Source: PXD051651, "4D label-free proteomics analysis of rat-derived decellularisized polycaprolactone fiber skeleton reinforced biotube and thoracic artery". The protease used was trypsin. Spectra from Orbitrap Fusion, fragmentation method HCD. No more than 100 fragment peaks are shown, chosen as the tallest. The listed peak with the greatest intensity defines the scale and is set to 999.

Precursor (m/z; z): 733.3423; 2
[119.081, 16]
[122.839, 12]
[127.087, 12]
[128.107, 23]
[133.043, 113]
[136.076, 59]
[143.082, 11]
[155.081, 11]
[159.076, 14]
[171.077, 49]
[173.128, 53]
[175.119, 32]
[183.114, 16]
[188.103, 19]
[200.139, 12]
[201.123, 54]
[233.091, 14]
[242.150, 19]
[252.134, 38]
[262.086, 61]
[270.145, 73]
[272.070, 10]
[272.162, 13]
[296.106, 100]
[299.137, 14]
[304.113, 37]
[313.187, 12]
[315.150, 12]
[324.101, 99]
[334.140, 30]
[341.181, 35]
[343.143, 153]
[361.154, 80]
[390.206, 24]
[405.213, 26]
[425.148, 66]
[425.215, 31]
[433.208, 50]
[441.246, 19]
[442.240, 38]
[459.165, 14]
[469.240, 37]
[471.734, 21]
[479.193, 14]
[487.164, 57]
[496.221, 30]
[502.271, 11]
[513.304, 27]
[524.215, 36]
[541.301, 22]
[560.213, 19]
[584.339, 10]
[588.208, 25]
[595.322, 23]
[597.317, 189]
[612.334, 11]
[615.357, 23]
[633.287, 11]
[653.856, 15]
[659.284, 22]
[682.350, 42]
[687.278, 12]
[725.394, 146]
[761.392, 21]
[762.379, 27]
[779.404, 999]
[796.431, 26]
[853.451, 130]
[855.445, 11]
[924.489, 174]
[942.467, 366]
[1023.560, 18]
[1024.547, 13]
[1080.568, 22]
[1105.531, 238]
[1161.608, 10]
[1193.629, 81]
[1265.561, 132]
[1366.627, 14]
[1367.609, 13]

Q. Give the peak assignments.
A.
- 175.12: y1
- 425.22: y3
- 595.32: y5
- 682.35: y6
- 779.40: y7
- 390.21: y7++
- 942.47: y8
- 471.73: y8++
- 1105.53: y9
- 1265.56: y10
- 633.29: y10++
- 1366.63: y11
- 201.12: b2
- 361.15: b3
- 524.22: b4
- 687.28: b5
- 761.39: y7-H2O
- 762.38: y7-NH3
- 183.11: b2-H2O
- 343.14: b3-H2O
- 173.13: a2
- 496.22: a4
- 659.28: a5
- 262.09: internal-TC(+57.02)
- 296.11: internal-C(+57.02)Y-CO
- 324.10: internal-C(+57.02)Y
- 425.15: internal-TC(+57.02)Y
- 487.16: internal-C(+57.02)YY
- 588.21: internal-TC(+57.02)YY
- 133.04: immonium C(cam)
- 136.08: immonium Y

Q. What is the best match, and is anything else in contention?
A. VTC(+57.02)YYPSGLSYR, 99%

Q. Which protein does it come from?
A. Integrin subunit alpha D (Itgam, A0A0G2K4L8), residues 819 to 830; the same sequence is also encoded elsewhere (other genes: 1).

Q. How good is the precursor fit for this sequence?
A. The m/z calculates to 733.3427, so the error is -0.5 ppm.